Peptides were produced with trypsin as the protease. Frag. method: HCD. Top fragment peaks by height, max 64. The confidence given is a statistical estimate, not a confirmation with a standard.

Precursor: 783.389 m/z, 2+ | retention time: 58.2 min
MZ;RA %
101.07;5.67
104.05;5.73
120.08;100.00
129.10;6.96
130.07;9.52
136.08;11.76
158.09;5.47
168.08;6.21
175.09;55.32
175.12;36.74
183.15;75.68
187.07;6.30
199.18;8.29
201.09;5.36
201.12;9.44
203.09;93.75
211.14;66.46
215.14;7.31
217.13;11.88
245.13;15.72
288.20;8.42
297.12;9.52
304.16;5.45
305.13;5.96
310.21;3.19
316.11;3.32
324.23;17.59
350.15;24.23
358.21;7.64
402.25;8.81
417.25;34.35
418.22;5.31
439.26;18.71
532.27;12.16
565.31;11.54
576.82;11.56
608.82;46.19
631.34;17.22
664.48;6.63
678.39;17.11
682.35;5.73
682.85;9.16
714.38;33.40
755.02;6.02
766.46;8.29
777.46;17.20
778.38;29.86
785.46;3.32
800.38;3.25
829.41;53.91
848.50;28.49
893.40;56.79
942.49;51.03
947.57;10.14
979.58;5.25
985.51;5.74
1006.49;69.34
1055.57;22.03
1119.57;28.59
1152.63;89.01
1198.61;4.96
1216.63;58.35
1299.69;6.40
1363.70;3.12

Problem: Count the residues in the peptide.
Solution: It has 13 residues.

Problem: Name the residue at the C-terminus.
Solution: R, arginine.

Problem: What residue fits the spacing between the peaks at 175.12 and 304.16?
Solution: Peak-to-peak difference 129.04; matches glutamate (E), residue mass 129.04.

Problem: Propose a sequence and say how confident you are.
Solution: MAFPLLDM[Oxidation]VDLER
Assignment confidence: 0.99

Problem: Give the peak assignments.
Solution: 175.12 y1 | 304.16 y2 | 417.25 y3 | 532.27 y4 | 631.34 y5 | 778.38 y6 | 893.40 y7 | 1006.49 y8 | 1119.57 y9 | 1216.63 y10 | 608.82 y10^2 | 1363.70 y11 | 682.35 y11^2 | 203.09 b2 | 350.15 b3 | 158.09 y1-NH3 | 714.38 y6-CH4SO | 829.41 y7-CH4SO | 942.49 y8-CH4SO | 1055.57 y9-CH4SO | 1152.63 y10-CH4SO | 1198.61 y10-H2O | 576.82 y10-CH4SO^2 | 1299.69 y11-CH4SO | 175.09 a2 | 183.15 PL-CO internal | 211.14 PL internal | 217.13 FP-CO internal | 245.13 FP internal | 324.23 PLL internal | 358.21 FPL internal | 439.26 PLLD internal | 104.05 imm M | 120.08 imm F | 682.85 y11^2 13C

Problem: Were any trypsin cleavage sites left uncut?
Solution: No, none.

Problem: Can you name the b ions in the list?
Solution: b2 and b3.